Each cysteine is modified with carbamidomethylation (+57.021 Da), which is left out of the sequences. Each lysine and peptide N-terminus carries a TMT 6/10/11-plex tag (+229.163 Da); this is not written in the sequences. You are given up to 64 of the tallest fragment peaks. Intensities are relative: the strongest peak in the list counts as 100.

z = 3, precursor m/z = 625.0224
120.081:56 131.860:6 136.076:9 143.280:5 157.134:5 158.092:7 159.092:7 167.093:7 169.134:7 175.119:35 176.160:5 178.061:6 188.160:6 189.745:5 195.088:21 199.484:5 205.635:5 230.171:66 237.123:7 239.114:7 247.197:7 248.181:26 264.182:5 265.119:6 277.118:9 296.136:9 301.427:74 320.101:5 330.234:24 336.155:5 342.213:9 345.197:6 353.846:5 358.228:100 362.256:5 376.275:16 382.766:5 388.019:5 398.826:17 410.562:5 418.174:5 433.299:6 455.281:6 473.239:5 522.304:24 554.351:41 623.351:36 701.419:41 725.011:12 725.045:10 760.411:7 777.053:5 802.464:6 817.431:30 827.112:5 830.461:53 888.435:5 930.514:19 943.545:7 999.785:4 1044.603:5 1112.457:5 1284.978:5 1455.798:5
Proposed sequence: QPVFELLGHTYAIR (prob. 99%)
Mods: only the fixed ones
Calculated mass: 1872.0461 Da
Matched intensity: 67%
Assigned peaks: {"175.119": "y1 +R", "522.304": "y4 +YAI", "623.351": "y5 +T", "760.411": "y6 +H", "817.431": "y7 +G", "930.514": "y8 +L", "358.228": "b1 +Q", "455.281": "b2 +P", "554.351": "b3 +V", "701.419": "b4 +F", "830.461": "b5 +E", "943.545": "b6 +L", "158.092": "y1-NH3", "342.213": "y3-NH3", "330.234": "a1", "802.464": "a5", "167.093": "int GH-CO", "195.088": "int GH", "237.123": "int TY-CO", "239.114": "int HT", "265.119": "int TY", "277.118": "int FE", "296.136": "int GHT", "336.155": "int TYA", "473.239": "int PVFE", "120.081": "immonium F", "136.076": "immonium Y", "230.171": "cleaved tag"}

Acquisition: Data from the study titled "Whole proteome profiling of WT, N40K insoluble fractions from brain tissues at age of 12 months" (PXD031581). In terms of species, the sample is from Mus musculus. Recorded for this sample: run type: fraction series; material: hippocampus; time: 12 months of age; extract: RIPA-insoluble fraction (8 M urea, 2% SDS); tmt mix: wild type and N40K transgenic; fraction: 33. The peptides come from proteins digested with trypsin. Data were collected with HCD fragmentation on Q Exactive HF.